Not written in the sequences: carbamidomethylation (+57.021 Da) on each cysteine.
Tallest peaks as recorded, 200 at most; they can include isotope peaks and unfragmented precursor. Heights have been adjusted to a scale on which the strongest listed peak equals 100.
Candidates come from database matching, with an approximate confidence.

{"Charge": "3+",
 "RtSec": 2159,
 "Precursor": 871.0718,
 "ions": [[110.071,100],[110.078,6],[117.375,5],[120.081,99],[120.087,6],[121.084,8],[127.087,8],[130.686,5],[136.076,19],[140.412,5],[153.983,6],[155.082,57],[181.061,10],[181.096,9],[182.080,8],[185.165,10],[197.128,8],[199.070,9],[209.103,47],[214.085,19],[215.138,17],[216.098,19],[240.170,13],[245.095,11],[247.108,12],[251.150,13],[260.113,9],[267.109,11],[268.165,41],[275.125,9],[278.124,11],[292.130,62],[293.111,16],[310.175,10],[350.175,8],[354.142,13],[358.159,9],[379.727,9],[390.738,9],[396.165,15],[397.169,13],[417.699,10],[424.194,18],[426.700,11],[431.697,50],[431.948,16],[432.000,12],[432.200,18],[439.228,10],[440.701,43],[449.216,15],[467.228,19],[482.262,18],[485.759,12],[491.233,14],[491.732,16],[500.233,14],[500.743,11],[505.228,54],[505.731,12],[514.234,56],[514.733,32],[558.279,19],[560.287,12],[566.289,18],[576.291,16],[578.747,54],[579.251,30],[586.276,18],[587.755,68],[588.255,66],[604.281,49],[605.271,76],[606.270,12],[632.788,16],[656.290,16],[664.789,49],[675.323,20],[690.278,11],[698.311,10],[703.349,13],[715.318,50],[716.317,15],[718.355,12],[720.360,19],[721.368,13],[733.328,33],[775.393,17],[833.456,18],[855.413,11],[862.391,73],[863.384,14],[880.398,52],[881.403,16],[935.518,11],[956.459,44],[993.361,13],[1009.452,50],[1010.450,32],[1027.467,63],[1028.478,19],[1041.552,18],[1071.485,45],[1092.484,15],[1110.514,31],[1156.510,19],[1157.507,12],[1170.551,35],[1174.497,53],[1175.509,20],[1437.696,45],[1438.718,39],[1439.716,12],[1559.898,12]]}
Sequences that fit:
  ELSHHEFFM[+15.9949]PGLVDTHIHASQY (confident, 99%)
Modifications: oxidation on M9
Calculated mass: 2610.1962 Da
Error: -1.0 ppm
Bonds covered: 14 of 21
Organism: Homo sapiens
Precursor neutral mass: 2610.194 Da
Order taken from the database: E1-H4, P10-G11, H18-Q21
What each peak is:
immonium H 110.071
immonium F 120.081
immonium F isotope 121.084
internal PG-CO 127.087
immonium Y 136.076
internal PG 155.082
y1 182.080
internal HA 209.103
a2 215.138
internal SQ 216.098
internal M[+15.9949]P 245.095
internal HI 251.150
internal HE 267.109
internal PGL 268.165
internal HH 275.125
y2-H2O 292.130
y2-NH3 293.111
internal DTH 354.142
b6-H2O 2+ 358.159
internal HASQ 424.194
b7-H2O 2+ 431.697
b7-H2O 2+ isotope 432.200
a4 439.228
b7 2+ 440.701
b4-H2O 449.216
b4 467.228
internal PGLVD 482.262
b8-H2O 2+ 505.228
b8-H2O 2+ isotope 505.731
b8 2+ 514.234
b8 2+ isotope 514.733
a5 576.291
b9-H2O 2+ 578.747
b9-H2O 2+ isotope 579.251
b5-H2O 586.276
b9 2+ 587.755
b9 2+ isotope 588.255
b5 604.281
y5 605.271
y5 isotope 606.270
b11 2+ 664.789
b6-H2O 715.318
b6-H2O isotope 716.317
y6 718.355
b6 733.328
y7 855.413
b7-H2O 862.391
b7 880.398
b7 isotope 881.403
y8 956.459
b8-H2O 1009.452
b8-H2O isotope 1010.450
b8 1027.467
b8 isotope 1028.478
y9 1071.485
y10 1170.551
b9 1174.497
b9 isotope 1175.509
y13 1437.696

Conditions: Biological source: Homo sapiens. Fragmented by HCD.